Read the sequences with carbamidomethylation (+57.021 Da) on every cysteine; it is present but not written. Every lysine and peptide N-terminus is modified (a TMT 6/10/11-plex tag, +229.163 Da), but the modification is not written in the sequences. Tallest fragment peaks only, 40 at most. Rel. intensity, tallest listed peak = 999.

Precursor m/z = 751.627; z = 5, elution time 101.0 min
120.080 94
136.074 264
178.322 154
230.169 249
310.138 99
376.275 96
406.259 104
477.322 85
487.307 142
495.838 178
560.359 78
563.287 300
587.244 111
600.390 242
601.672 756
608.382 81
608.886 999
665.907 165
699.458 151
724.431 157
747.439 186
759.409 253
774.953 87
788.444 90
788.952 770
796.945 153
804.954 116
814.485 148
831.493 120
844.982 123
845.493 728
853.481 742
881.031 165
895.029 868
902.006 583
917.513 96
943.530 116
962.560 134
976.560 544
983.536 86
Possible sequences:
1) LGSLVDEFKELVYPPDYNPEGKVTK (high, 99%)
Theoretical neutral mass: 3753.1052 Da
Explained intensity: 83%
Bond coverage: 19 of 24
Species: Homo sapiens
Peak assignments:
120.080 → F immonium
136.074 → Y immonium
230.169 → intact tag
310.138 → int. PPD
376.275 → y(1)
406.259 → y(7)³⁺
477.322 → y(2)
487.307 → b(3)
495.838 → y(5)²⁺
560.359 → y(6)²⁺
587.244 → int. PPDYN
600.390 → b(4)
601.672 → y(12)³⁺
608.886 → y(7)²⁺
665.907 → y(8)²⁺
699.458 → b(5)
724.431 → b(9)²⁺
747.439 → y(9)²⁺
788.952 → b(10)²⁺
804.954 → y(10)²⁺
814.485 → b(6)
845.493 → b(11)²⁺
853.481 → y(11)²⁺
895.029 → b(12)²⁺
902.006 → y(12)²⁺
943.530 → b(7)
976.560 → b(13)²⁺
983.536 → y(13)²⁺

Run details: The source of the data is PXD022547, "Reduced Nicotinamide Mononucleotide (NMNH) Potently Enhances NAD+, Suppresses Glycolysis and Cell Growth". The sample material stems from Homo sapiens. Sample conditions: material: cultured cells. Proteins were cut into peptides with trypsin. Acquired on Orbitrap Fusion Lumos with HCD.